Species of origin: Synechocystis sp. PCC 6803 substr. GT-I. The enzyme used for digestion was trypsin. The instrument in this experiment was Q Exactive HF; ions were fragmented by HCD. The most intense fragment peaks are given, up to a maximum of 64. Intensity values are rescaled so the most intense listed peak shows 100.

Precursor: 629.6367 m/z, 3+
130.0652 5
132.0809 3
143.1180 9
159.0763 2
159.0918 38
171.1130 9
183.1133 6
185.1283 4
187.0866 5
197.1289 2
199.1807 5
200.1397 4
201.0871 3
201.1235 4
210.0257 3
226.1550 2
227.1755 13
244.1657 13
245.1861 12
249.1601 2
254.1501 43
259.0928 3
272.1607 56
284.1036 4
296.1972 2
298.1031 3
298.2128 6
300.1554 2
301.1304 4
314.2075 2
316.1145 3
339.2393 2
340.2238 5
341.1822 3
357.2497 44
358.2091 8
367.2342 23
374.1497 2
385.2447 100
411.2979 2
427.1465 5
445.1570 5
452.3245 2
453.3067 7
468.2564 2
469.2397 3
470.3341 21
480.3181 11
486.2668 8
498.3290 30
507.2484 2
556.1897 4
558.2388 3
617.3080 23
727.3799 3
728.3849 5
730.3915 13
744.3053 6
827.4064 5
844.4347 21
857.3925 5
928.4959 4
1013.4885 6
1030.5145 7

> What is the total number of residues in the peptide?
Length: 16 residues.

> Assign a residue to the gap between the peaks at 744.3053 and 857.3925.
It works out to 113.0872, which fits leucine or isoleucine (L/I) (residue mass 113.0841).

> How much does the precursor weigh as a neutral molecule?
With 1.00728 as the proton mass, (m/z − 1.00728) × 3 = 1885.888 Da.

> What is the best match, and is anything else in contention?
VAEN[+0.9840]AEELWNLMQNPK (probable)

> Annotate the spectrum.
244.17: y2
358.21: y3
486.27: y4
617.31: y5
730.39: y6
844.43: y7
1030.51: y8
171.11: b2
300.16: b3
744.31: b7
857.39: b8
226.16: y2-18
341.18: y3-17
468.26: y4-18
469.24: y4-17
827.41: y7-17
1013.49: y8-17
507.25: y8-17^2
143.12: a2
272.16: a3
298.10: AEN[+0.9840]-18 internal
316.11: AEN[+0.9840] internal
374.15: MQN internal
445.16: EN[+0.9840]AE internal
159.09: imm W